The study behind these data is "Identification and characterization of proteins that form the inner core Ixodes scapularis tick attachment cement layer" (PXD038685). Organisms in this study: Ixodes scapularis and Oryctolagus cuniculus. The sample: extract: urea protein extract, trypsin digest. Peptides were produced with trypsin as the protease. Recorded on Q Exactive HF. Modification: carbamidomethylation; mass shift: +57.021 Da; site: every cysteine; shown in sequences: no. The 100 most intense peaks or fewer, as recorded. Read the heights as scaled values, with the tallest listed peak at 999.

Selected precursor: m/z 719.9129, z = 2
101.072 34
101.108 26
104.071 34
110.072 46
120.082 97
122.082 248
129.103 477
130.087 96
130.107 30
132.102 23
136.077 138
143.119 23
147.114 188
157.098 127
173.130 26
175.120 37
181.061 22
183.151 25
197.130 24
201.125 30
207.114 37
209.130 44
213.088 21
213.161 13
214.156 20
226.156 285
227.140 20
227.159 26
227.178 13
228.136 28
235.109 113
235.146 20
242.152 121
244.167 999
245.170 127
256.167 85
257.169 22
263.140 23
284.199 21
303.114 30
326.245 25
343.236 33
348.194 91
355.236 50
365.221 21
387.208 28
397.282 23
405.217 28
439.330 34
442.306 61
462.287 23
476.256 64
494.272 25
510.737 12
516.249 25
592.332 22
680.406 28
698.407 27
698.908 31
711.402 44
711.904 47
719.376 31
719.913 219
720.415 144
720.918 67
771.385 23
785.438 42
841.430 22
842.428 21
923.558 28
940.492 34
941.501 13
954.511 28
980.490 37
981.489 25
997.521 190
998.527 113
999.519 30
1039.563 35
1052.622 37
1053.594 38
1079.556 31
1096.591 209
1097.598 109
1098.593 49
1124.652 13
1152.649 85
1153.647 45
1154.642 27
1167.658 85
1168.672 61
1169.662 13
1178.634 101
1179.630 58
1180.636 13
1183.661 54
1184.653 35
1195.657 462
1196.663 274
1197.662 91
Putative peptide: (carb)-IVMELRPDVVPK
How sure: 90%
Lower-ranked matches: n/a
PTMs: carbamylation on the N-terminus; Chemical formula: C64H111N17O18S; Theoretical neutral mass: 1437.8014 Da; Mass error: +6.9 ppm; Matched intensity: 69%; Backbone bonds with an ion: 9 of 11; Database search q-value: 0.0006; Protein: Peptidyl-prolyl cis-trans isomerase (8034110, B7Q0J9); Residues: 56-67; Protein's organism: Ixodes scapularis; Observed mass: 1437.811 Da; Order taken from the database: L5-R6, P7-D8
Ions assigned: y1 = 147.114; y2 = 244.167; y3 = 343.236; y4 = 442.306; y8^2 = 462.287; y9 = 1052.622; y10 = 1183.661; y10^2 = 592.332; b1 = 157.098; b2 = 256.167; b3 = 387.208; b4 = 516.249; b6 = 785.438; b8 = 997.521; b9 = 1096.591; b10 = 1195.657; y1-17 = 130.087; y2-18 = 226.156; y2-17 = 227.140; b8-17 = 980.490; b9-17 = 1079.556; b10-17 = 1178.634; a1 = 129.103; a10 = 1167.658; p-17^2 = 711.402; p^2 = 719.913; internal VP = 197.130; internal PD = 213.088; immonium K = 101.108; a1 isotope = 130.107; y2-18 isotope = 227.159; y2 isotope = 245.170; b2 isotope = 257.169; p-17^2 isotope = 711.904; p^2 isotope = 720.415; p^2 2nd isotope = 720.918; b8-17 isotope = 981.489; b8 isotope = 998.527; b9 isotope = 1097.598; b9 2nd isotope = 1098.593; b10-17 isotope = 1179.630; b10-17 2nd isotope = 1180.636; b10 isotope = 1196.663; b10 2nd isotope = 1197.662